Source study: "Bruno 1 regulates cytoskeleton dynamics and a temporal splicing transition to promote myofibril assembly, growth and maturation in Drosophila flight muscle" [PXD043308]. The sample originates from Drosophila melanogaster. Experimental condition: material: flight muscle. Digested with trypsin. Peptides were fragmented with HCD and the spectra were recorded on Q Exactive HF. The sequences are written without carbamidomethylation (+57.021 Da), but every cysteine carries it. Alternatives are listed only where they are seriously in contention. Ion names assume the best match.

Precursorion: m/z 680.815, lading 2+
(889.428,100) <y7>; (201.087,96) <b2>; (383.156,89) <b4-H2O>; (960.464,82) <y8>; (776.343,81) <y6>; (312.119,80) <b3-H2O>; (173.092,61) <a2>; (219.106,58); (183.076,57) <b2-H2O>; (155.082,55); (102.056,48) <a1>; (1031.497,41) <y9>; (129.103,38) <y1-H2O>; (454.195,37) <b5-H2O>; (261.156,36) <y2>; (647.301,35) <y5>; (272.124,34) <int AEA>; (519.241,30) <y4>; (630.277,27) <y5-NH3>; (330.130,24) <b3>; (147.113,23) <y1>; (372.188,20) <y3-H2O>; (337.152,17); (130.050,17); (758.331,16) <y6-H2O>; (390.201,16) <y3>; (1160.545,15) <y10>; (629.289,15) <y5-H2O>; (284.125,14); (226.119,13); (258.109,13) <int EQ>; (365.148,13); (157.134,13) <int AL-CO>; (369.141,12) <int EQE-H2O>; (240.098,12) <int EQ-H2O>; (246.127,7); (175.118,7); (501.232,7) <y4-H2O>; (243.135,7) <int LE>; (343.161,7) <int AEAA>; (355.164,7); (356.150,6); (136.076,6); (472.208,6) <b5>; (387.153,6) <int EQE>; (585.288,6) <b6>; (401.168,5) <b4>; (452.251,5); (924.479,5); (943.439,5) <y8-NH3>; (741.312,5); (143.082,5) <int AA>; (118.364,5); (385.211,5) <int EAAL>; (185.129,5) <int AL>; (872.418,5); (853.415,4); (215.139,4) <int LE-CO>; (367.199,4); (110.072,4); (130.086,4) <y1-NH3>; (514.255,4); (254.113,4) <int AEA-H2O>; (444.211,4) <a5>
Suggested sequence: EAEAALEQEENK (prob. 99%)
Modifications: none
Cleavages seen: 10 of 11
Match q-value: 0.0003
Neutral mass: 1359.615 Da
Termini: one end was not made by the enzyme
Stretches of unproven order: E1-A2